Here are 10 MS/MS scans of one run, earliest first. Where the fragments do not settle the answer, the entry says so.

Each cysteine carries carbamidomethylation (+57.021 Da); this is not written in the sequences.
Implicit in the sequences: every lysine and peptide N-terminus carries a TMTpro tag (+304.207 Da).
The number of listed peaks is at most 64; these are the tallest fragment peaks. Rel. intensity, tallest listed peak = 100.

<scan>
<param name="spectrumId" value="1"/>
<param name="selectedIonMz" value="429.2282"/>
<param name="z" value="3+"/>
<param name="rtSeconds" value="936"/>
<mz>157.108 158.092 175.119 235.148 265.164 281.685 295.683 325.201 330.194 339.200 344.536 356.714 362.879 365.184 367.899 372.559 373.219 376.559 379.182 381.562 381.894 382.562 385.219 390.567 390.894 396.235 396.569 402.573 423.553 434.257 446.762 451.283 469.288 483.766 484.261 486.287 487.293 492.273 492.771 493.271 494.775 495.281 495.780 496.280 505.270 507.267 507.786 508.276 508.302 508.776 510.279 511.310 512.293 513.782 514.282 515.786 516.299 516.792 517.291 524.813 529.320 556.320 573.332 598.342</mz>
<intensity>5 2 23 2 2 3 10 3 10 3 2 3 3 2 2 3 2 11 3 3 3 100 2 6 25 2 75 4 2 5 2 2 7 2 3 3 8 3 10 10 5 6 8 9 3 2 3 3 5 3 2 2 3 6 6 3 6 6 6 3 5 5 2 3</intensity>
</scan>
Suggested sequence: ERS[Phospho]PTRR
Estimated confidence: tentative
Ions assigned: y1-H2O (157.108), y1-NH3 (158.092), y1 (175.119), y4 2+ (265.164), b2 2+ (295.683), b3-H3PO4 2+ (330.194), b3 2+ (379.182), precursor-H3PO4 3+ (396.569), precursor-NH3 3+ (423.553), b1 (434.257), y4-H2O (511.310), y4-NH3 (512.293), y4 (529.320), b2-NH3 (573.332), y5-H3PO4 (598.342)

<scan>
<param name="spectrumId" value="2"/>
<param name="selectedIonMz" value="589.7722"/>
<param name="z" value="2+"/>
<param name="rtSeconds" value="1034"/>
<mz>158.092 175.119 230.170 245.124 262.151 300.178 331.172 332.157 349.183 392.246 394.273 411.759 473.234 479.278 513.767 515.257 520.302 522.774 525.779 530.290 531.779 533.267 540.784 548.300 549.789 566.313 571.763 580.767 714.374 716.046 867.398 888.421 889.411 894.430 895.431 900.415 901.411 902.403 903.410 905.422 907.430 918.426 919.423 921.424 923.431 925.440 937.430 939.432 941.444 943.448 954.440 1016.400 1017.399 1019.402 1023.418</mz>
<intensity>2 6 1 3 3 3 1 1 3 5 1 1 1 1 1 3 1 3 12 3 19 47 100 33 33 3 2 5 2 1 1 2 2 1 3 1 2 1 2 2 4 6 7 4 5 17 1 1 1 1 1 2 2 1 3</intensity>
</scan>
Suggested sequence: SSS[Phospho]PSSSR
Estimated confidence: fairly confident
Ions assigned: y1-NH3 (158.092), y1 (175.119), y2-NH3 (245.124), y2 (262.151), y3-H2O (331.172), y3-NH3 (332.157), y3 (349.183), b1 (392.246), b2 (479.278), y5-H2O (515.257), y5 (533.267), precursor-H3PO4 2+ (540.784), b3-H3PO4 (548.300), precursor-H2O 2+ (580.767)

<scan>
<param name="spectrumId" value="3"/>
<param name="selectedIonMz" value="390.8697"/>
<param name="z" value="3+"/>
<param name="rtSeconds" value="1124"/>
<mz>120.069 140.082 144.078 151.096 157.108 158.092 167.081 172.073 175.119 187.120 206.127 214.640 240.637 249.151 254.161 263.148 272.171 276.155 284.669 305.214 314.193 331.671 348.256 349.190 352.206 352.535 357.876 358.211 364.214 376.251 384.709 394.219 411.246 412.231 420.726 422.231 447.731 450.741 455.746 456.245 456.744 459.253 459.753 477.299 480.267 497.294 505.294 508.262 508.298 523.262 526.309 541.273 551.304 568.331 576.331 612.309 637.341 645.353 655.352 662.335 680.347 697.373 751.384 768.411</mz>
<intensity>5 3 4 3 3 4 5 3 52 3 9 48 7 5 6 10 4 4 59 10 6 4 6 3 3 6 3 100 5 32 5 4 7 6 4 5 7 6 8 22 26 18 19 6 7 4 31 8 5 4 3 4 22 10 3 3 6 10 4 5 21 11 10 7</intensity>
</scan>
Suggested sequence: AEAS[Phospho]PRR
Estimated confidence: leaning
Ions assigned: y1-H2O (157.108), y1-NH3 (158.092), y1 (175.119), y3-NH3 2+ (206.127), y3 2+ (214.640), y4-H3PO4 2+ (249.151), PR internal (254.161), y5-H3PO4 2+ (284.669), whole tag (305.214), y2-NH3 (314.193), a1 (348.256), y6-H3PO4 2+ (349.190), precursor-H3PO4 3+ (358.211), b1 (376.251), y3-NH3 (411.246), a2 (477.299), y4-H3PO4 (497.294), b2 (505.294), y5-H3PO4 (568.331), b3 (576.331), b4-H3PO4 (645.353), y6-H3PO4 (697.373)

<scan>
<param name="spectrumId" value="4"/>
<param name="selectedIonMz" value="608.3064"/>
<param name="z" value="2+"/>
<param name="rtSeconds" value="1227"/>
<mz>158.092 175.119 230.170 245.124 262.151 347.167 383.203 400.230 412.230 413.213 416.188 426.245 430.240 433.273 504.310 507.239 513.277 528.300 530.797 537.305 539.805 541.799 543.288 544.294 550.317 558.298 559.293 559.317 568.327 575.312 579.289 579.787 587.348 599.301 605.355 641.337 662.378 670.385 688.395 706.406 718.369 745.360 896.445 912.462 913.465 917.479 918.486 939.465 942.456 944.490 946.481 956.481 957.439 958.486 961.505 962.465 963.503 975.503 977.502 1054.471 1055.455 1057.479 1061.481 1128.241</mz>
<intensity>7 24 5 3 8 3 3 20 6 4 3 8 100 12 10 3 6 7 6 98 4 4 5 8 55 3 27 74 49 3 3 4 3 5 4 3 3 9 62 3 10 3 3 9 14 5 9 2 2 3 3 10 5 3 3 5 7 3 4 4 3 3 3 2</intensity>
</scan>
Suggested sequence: QATT[Phospho]PASR
Estimated confidence: fairly confident
Ions assigned: y1-NH3 (158.092), y1 (175.119), y2-NH3 (245.124), y2 (262.151), y4-H2O (412.230), y4-NH3 (413.213), y4 (430.240), b1 (433.273), b2 (504.310), y5-H3PO4 (513.277), precursor-H3PO4 2+ (559.317), b3-H2O (587.348), precursor-H2O 2+ (599.301), b3 (605.355), b4-H3PO4 (688.395)

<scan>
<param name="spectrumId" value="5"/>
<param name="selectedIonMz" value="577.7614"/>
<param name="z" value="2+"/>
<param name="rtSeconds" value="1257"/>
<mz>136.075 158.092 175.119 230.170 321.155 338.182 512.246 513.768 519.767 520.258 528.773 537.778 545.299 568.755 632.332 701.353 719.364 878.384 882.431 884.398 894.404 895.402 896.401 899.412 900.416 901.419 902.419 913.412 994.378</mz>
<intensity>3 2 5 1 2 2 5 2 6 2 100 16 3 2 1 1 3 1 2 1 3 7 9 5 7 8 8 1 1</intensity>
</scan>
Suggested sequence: GNS[Phospho]SSYR
Estimated confidence: fairly confident
Ions assigned: immonium Y (136.075), y1-NH3 (158.092), y1 (175.119), y2-NH3 (321.155), y2 (338.182), y4 (512.246), precursor-H3PO4 2+ (528.773), b3-H3PO4 (545.299), precursor-H2O 2+ (568.755), b4-H3PO4 (632.332), b5-H3PO4 (719.364), b6-H3PO4 (882.431)

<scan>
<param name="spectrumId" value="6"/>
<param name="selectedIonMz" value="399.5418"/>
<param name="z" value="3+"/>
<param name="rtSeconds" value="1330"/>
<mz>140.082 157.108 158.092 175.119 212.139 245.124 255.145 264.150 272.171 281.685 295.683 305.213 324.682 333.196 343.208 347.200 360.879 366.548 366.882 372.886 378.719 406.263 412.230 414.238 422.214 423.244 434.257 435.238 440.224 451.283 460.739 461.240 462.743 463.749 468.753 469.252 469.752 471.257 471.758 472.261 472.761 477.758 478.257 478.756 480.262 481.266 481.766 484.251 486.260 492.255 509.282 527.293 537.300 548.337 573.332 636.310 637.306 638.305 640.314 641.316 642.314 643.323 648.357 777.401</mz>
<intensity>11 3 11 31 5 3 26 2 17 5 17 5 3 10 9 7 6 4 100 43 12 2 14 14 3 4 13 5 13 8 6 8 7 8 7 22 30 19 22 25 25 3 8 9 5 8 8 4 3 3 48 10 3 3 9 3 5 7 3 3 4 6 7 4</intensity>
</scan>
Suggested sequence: ERPS[Phospho]APR
Estimated confidence: fairly confident
Ions assigned: y1-H2O (157.108), y1-NH3 (158.092), y1 (175.119), y2-NH3 (255.145), y2 (272.171), b2 2+ (295.683), whole tag (305.213), y6-H3PO4 2+ (333.196), y3 (343.208), precursor-H3PO4 3+ (366.882), b4-H3PO4 2+ (378.719), a1 (406.263), y4-H3PO4 (412.230), b5-H3PO4 2+ (414.238), b1 (434.257), y5-H3PO4 (509.282), b2-NH3 (573.332)

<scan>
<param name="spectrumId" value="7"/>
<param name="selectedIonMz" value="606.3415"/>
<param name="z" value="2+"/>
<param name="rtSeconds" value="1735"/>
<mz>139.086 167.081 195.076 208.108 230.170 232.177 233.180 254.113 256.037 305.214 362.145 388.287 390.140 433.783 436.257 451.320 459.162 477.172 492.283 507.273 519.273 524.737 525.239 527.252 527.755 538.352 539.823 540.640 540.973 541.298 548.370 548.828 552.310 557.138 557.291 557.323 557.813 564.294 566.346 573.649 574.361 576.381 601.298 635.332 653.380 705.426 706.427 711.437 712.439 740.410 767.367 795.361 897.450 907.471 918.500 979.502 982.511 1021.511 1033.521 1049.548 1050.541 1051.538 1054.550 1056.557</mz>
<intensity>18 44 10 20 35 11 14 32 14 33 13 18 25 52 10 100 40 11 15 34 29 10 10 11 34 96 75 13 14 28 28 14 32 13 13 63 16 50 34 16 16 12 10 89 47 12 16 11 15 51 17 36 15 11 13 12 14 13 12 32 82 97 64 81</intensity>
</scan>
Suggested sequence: no confident match

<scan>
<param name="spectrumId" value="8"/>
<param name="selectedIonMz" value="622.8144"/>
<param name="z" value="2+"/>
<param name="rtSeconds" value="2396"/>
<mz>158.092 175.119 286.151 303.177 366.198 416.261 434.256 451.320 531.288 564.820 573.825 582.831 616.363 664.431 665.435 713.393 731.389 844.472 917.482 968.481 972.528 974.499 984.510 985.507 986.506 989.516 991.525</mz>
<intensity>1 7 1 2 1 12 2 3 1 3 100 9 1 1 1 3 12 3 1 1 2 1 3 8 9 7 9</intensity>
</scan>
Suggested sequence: ELS[Phospho]DLQR
Estimated confidence: tentative
Also possible: EIS[Phospho]DIQR (tentative)
Ions assigned, taking the likeliest candidate: y1-NH3 (158.092), y1 (175.119), y2-NH3 (286.151), y2 (303.177), y3 (416.261), b1 (434.256), y4 (531.288), precursor-H3PO4 2+ (573.825), b3-H3PO4 (616.363), y6-H3PO4 (713.393), b4-H3PO4 (731.389), b5-H3PO4 (844.472), b6-H3PO4 (972.528)

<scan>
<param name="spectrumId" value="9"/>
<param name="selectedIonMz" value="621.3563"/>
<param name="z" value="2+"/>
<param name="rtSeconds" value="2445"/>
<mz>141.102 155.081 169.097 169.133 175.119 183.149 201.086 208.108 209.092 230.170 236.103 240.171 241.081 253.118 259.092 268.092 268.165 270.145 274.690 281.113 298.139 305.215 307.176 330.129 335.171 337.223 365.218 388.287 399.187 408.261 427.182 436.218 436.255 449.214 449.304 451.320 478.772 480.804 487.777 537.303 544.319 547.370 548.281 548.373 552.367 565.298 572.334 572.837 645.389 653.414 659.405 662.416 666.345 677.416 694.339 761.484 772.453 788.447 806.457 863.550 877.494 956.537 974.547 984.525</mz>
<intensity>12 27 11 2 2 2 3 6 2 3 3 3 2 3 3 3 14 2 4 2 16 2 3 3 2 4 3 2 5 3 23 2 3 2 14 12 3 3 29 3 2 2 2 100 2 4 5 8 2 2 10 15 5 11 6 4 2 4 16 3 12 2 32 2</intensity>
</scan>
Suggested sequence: unknown

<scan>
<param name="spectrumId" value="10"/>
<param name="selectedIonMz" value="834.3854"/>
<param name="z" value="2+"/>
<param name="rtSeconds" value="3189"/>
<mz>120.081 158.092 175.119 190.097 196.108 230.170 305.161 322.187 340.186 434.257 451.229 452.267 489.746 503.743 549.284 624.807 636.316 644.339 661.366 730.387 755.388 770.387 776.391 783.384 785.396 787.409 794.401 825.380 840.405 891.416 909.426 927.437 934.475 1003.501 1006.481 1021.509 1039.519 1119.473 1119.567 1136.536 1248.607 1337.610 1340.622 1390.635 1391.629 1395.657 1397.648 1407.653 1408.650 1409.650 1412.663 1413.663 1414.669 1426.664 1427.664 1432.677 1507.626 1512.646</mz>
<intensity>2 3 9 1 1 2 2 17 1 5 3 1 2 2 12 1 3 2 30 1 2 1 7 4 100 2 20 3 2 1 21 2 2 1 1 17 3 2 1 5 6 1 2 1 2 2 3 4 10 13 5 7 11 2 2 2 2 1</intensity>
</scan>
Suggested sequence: no peptide assigned

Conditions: The biological source of the sample is Homo sapiens. Sample conditions: run type: fraction series; extract: Fe-NTA phosphopeptide enrichment; fraction: 19. Proteins were digested with trypsin. Spectra from Orbitrap Ascend, fragmentation method HCD.